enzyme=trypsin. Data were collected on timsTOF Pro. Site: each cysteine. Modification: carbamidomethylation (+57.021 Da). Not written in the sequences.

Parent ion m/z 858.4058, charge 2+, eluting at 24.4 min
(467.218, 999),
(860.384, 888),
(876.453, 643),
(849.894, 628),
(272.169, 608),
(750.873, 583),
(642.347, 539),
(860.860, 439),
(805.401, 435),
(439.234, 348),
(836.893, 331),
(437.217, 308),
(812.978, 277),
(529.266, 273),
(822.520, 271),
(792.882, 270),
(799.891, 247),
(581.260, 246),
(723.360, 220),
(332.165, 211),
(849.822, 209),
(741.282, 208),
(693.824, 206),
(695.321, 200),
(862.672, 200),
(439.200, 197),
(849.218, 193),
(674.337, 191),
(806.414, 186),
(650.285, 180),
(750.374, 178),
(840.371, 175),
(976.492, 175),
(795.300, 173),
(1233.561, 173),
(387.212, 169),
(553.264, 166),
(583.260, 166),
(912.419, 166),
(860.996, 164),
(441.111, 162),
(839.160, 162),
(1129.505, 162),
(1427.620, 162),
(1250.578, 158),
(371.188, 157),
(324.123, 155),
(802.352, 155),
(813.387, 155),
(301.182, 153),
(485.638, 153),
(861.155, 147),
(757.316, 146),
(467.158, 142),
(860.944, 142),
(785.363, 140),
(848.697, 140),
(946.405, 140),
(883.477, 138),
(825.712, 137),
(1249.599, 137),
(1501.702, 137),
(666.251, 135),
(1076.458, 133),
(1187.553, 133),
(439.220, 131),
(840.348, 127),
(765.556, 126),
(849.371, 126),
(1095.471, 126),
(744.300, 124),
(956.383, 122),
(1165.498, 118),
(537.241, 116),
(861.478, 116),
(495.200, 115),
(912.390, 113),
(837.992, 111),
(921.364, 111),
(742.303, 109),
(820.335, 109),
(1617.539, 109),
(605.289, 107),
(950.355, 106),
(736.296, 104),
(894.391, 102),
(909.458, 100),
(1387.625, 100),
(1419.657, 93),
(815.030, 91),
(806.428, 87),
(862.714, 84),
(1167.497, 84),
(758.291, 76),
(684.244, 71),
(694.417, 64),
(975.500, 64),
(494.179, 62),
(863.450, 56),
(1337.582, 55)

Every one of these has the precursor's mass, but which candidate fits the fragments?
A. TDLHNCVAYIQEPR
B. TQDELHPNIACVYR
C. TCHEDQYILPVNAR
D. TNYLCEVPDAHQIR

The answer is A.

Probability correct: 0.99
Peak identities: b4 (467.218) | y7 (876.453) | precursor-NH3 2+ (849.894) | y2 (272.169) | y5 (642.347) | y6 (805.401) | y4 (529.266) | b5 (581.260) | b6 (741.282) | y11 2+ (693.824) | y12 2+ (750.374) | b7 (840.371) | a5 (553.264) | b12-NH3 (1427.620) | int IQE (371.188) | y10 (1249.599) | b10 (1187.553) | b8-NH3 (894.391) | y8 (975.500)